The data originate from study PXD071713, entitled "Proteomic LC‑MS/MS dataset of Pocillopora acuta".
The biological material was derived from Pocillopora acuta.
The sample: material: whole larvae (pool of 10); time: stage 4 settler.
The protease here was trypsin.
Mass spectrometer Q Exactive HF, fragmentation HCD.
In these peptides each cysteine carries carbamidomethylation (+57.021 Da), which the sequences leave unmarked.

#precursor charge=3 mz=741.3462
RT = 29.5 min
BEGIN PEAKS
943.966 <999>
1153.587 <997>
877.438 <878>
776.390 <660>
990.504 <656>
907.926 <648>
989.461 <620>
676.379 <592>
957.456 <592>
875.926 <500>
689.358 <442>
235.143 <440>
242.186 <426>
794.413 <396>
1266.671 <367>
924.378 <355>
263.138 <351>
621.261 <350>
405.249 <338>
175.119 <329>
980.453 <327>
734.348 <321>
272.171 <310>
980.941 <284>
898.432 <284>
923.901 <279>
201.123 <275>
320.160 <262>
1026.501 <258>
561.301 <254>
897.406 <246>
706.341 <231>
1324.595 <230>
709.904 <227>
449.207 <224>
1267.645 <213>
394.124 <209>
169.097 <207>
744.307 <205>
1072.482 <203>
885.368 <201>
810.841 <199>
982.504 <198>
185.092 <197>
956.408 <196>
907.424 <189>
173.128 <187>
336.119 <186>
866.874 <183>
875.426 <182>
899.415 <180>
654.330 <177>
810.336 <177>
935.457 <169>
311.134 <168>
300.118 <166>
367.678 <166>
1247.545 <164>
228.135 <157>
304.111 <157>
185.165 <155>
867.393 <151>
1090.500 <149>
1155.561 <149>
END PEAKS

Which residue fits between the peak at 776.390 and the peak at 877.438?
Between the peaks lies a gap of 101.048, matching threonine (T), for which the residue mass is 101.048.

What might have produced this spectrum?
DGYPSDPSHIYLTSGASEGIR - very high

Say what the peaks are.
943.97 is y(18)^2, 1153.59 is y(11), 877.44 is y(9), 776.39 is y(8), 689.36 is y(7), 794.41 is y(15)^2, 1266.67 is y(12), 621.26 is internal-PSDPSH, 175.12 is y(1), 561.30 is y(5), 336.12 is b(3), 935.46 is y(18)-NH3^2, 300.12 is internal-PSD

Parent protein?
alanine transaminase (PMEA_00028437, A0AAU9W246, Pocillopora meandrina), residues 160 to 180.